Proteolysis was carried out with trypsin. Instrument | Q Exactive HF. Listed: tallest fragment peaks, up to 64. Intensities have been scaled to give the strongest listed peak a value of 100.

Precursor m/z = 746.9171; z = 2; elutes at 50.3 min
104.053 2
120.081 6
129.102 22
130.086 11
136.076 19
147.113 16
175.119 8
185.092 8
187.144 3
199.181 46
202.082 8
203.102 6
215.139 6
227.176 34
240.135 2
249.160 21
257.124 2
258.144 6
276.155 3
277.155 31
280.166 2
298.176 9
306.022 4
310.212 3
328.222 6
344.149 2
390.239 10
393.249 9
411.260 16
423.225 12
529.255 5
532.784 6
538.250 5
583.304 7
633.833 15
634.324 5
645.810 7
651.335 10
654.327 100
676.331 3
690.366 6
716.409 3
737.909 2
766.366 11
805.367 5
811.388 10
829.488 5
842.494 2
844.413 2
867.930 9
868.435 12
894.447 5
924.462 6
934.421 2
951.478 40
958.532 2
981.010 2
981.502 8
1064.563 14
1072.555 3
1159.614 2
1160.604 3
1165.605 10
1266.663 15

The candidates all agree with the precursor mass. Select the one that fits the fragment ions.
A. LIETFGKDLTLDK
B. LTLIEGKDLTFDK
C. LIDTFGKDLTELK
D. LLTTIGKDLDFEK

Answer: D
Tally of matched b and y ions: 5 for A, 6 for B, 5 for C and 18 for D.

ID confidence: 0.99
Annotation: 120.081 is Imm-F; 129.102 is y1-H2O; 130.086 is y1-NH3; 147.113 is y1; 185.092 is TT-H2O internal; 187.144 is LT-CO internal; 199.181 is a2; 203.102 is TT internal; 215.139 is LT internal; 227.176 is b2; 258.144 is y2-H2O; 276.155 is y2; 310.212 is b3-H2O; 328.222 is b3; 411.260 is b4-H2O; 423.225 is y3; 532.784 is y9 2+; 538.250 is y4; 583.304 is y10 2+; 633.833 is y11 2+; 651.335 is y5; 690.366 is y12 2+; 737.909 is p-H2O 2+; 766.366 is y6; 842.494 is b8; 894.447 is y7; 951.478 is y8; 1064.563 is y9; 1165.605 is y10; 1266.663 is y11